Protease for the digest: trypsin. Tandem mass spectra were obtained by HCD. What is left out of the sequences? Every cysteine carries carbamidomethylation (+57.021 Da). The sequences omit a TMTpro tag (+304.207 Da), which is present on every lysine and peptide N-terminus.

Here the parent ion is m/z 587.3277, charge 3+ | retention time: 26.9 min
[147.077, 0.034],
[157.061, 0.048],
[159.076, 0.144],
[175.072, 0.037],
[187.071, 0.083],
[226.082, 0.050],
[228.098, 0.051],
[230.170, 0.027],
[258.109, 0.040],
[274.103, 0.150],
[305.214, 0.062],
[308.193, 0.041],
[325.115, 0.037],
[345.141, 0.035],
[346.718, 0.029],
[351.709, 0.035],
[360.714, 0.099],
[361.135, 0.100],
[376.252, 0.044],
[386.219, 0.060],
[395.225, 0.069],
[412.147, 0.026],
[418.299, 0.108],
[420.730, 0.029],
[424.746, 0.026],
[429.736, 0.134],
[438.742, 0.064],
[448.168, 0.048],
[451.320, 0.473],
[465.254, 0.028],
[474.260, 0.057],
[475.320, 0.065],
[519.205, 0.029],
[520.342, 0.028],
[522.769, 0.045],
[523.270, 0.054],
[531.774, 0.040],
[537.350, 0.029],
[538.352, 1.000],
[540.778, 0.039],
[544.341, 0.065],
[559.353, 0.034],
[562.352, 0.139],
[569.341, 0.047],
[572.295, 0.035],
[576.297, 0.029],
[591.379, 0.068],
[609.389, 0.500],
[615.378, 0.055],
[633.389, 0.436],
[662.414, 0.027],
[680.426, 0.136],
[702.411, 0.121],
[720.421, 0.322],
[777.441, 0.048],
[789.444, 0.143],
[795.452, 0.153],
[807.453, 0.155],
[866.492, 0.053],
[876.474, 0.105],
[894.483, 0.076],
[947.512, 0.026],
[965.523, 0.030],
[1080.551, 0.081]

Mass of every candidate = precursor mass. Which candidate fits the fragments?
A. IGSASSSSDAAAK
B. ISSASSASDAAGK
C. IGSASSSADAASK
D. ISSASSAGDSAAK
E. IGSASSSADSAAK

C

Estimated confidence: 99%
Ion assignments:
  147.077 internal SS-CO
  157.061 internal SS-H2O
  159.076 internal SA
  175.072 internal SS
  187.071 internal AD
  258.109 internal ADA
  274.103 internal SAD
  305.214 whole tag
  345.141 internal SADA
  361.135 internal SSAD
  418.299 b1
  424.746 y6-H2O++
  451.320 y1
  475.320 b2
  520.342 y2-H2O
  538.352 y2
  544.341 b3-H2O
  562.352 b3
  591.379 y3-H2O
  609.389 y3
  615.378 b4-H2O
  633.389 b4
  662.414 y4-H2O
  680.426 y4
  702.411 b5-H2O
  720.421 b5
  777.441 y5-H2O
  789.444 b6-H2O
  795.452 y5
  807.453 b6
  866.492 y6
  876.474 b7-H2O
  894.483 b7
  947.512 b8-H2O
  965.523 b8
  1080.551 b9